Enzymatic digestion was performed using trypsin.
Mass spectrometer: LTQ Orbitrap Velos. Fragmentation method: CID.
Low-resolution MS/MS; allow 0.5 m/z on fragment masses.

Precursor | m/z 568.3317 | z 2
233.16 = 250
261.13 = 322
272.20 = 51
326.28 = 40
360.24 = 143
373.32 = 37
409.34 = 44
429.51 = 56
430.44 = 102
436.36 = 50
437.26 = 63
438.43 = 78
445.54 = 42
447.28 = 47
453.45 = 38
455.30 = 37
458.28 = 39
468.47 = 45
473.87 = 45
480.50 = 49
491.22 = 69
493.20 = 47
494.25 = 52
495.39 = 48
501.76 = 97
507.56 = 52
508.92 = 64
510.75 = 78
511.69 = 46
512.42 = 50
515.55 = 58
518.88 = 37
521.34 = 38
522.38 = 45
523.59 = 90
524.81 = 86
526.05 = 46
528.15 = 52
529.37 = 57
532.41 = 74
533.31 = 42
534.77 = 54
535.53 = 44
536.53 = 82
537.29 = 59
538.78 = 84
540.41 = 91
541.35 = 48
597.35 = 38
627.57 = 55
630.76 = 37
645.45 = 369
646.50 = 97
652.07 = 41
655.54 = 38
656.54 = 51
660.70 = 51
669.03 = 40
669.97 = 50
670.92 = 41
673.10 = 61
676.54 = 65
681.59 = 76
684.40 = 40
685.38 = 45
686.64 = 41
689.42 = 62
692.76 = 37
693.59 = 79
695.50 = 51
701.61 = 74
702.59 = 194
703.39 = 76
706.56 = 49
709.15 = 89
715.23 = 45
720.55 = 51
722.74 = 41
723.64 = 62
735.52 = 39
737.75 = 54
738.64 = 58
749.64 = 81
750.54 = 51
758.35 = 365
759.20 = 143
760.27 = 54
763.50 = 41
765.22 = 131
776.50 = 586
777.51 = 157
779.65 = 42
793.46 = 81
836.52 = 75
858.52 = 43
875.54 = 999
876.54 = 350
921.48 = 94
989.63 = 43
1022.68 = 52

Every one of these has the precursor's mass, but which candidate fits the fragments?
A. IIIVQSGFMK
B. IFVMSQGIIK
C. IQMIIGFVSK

IFVMSQGIIK, choice B. b and y ions that find a matching peak: 5 for A, 14 for B and 9 for C.

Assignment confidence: 99%
Fragment matches: 875.54 y8; 776.50 y7; 645.45 y6; 261.13 b2; 233.16 a2; 777.51 y7 M+1; 360.24 b3; 430.44 y4; 646.50 y6 M+1; 540.41 y5-H2O; 491.22 b4; 689.42 b6-NH3; 1022.68 y9; 989.63 b9; 763.50 b7; 373.32 y3